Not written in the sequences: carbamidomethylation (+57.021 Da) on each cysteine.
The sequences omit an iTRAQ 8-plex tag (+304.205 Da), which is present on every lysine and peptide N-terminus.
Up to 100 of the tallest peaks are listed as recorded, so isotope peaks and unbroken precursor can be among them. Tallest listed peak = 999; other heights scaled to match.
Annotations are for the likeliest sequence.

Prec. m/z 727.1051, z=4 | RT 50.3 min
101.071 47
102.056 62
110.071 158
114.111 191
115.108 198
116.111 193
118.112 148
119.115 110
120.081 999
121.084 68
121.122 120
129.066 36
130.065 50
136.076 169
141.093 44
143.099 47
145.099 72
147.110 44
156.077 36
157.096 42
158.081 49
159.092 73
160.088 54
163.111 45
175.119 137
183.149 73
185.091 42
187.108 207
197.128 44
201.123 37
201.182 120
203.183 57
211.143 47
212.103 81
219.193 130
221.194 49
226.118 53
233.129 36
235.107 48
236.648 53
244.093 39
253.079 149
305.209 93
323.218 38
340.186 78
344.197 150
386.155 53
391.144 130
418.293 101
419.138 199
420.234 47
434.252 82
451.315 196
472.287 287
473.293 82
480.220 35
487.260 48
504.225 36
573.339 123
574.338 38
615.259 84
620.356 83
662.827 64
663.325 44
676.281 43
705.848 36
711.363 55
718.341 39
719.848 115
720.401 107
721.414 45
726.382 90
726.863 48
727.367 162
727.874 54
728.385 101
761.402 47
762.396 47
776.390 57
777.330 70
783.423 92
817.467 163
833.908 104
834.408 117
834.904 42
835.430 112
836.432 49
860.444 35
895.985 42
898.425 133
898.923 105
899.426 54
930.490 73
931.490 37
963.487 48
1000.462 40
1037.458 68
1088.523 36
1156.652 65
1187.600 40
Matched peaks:
m/z 472.287: y4+
m/z 115.108: reporter
m/z 116.111: reporter
m/z 114.111: reporter
m/z 136.076: imm Y
m/z 110.071: imm H
m/z 118.112: reporter
m/z 175.119: y1+
m/z 898.425: b12++
m/z 573.339: y5+
m/z 121.122: reporter
m/z 834.408: b11++ iso1
m/z 719.848: b9++
m/z 835.430: y7+
m/z 119.115: reporter
m/z 720.401: y6+
m/z 898.923: b12++ iso1
m/z 833.908: b11++
m/z 473.293: y4+ iso1
m/z 434.252: b1+
m/z 662.827: b8++
m/z 102.056: imm E
m/z 776.390: b10++
m/z 711.363: b3+
m/z 899.426: b12++ iso2
m/z 236.648: y4++
m/z 836.432: y7+ iso1
m/z 963.487: y9+
m/z 663.325: b8++ iso1
m/z 834.904: b11++ iso2
m/z 1187.600: b7+
m/z 1000.462: b14++
m/z 244.093: GAD internal
m/z 574.338: y5+ iso1
m/z 1088.523: b6+
m/z 480.220: HNID internal
Best match: EYNFETVHNIDEFGADFTPTVR (confident)
Molecular formula: C124[13C]7H189N32[15N]O42
Mass error: +1.4 ppm
Backbone bonds with an ion: 16 of 21
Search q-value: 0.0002
Protein's organism: Penaeus vannamei
Neutral mass: 2904.391 Da
Residues whose order the peaks leave open: Y2-N3, F4-T6, P19-V21

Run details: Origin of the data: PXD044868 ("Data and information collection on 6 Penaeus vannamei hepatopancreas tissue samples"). Taxonomy: Penaeus vannamei. Enzymatic digestion was performed using trypsin. Run on Q Exactive HF.